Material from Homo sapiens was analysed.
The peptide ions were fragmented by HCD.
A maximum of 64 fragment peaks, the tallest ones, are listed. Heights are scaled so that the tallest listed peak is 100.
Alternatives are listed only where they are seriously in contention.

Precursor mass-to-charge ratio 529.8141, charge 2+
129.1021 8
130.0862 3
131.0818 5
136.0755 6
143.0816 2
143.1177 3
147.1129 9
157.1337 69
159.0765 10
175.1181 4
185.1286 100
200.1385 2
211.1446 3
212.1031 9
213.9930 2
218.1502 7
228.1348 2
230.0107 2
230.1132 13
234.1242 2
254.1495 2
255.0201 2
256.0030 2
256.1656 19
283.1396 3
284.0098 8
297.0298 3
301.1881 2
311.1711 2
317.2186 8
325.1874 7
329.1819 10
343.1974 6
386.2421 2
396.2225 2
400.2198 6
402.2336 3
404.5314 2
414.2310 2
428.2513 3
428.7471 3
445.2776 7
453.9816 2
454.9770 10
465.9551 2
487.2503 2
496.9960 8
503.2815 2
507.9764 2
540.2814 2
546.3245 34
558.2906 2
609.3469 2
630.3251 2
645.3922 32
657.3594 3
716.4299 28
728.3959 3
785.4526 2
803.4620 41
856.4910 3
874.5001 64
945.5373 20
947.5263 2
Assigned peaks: 147.1129 (y1 +K); 218.1502 (y2 +A); 317.2186 (y3 +V); 445.2776 (y4 +Q); 546.3245 (y5 +T); 645.3922 (y6 +V); 716.4299 (y7 +A); 803.4620 (y8 +S); 402.2336 (y8++); 874.5001 (y9 +A); 945.5373 (y10 +A); 185.1286 (b2 +LA); 256.1656 (b3 +A); 343.1974 (b4 +S); 414.2310 (b5 +A); 129.1021 (y1-H2O); 130.0862 (y1-NH3); 200.1385 (y2-H2O); 428.2513 (y4-NH3); 785.4526 (y8-H2O); 856.4910 (y9-H2O); 428.7471 (y9-H2O++); 325.1874 (b4-H2O); 396.2225 (b5-H2O); 157.1337 (a2); 386.2421 (a5); 131.0818 (int. AS-CO); 143.0816 (int. AA); 159.0765 (int. AS); 212.1031 (int. TQ-H2O); 228.1348 (int. QV); 230.1132 (int. TQ); 311.1711 (int. VTQ-H2O); 329.1819 (int. VTQ); 400.2198 (int. AVTQ)
Match: LAASAVTQVAK [0.99]
PTMs: none
Elemental formula: C46H83N13O15
Precursor mass error: +0.5 ppm
Intensity explained: 86%
Bond coverage: 10 of 10
From protein: Sec1 family domain-containing protein 1 (SCFD1, Q8WVM8)
Protein positions: 135-145
Protein's organism: Homo sapiens
Order not shown by the fragments: none